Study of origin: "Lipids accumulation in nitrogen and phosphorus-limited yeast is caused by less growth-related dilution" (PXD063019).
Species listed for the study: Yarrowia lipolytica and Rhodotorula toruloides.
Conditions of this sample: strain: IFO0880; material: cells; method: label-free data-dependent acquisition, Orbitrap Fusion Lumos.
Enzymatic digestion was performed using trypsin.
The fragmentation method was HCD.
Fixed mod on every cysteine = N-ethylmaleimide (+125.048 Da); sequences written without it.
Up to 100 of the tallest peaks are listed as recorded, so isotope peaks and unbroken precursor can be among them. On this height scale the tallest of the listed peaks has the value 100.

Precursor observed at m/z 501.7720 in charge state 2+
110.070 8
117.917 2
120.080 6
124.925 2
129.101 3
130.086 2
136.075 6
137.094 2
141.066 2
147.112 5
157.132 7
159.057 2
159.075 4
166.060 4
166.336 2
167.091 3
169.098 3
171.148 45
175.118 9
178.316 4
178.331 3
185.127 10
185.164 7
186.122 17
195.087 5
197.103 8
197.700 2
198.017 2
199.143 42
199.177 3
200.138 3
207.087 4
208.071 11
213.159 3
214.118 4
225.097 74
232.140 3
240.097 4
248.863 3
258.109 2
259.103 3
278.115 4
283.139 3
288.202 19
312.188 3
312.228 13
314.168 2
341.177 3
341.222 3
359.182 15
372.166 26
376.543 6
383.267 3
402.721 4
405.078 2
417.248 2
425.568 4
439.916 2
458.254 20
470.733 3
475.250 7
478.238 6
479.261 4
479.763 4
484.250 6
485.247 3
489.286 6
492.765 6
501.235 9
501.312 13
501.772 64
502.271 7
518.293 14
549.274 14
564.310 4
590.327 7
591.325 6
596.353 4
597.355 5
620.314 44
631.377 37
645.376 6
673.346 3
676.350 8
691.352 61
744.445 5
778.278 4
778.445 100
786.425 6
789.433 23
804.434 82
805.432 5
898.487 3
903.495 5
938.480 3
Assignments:
  175.118 y1
  288.202 y2
  417.248 y3
  518.293 y4
  631.377 y5
  778.445 y6
  458.254 y7++
  225.097 b2
  372.166 b3
  485.247 b4
  898.487 y7-NH3
  207.087 b2-H2O
  197.103 a2
  492.765 precursor-H2O++
  501.772 precursor++
  110.070 imm. H
  120.080 imm. F
  502.271 precursor++ isotope
Peptide call: SHFLTEIR
Confidence in the match: 99%
Modified residues: none; Precursor mass error: +0.0 ppm; Share of listed intensity explained: 39%; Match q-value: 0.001; Measured neutral mass: 1001.529 Da; Peptide ends: one end was not made by the enzyme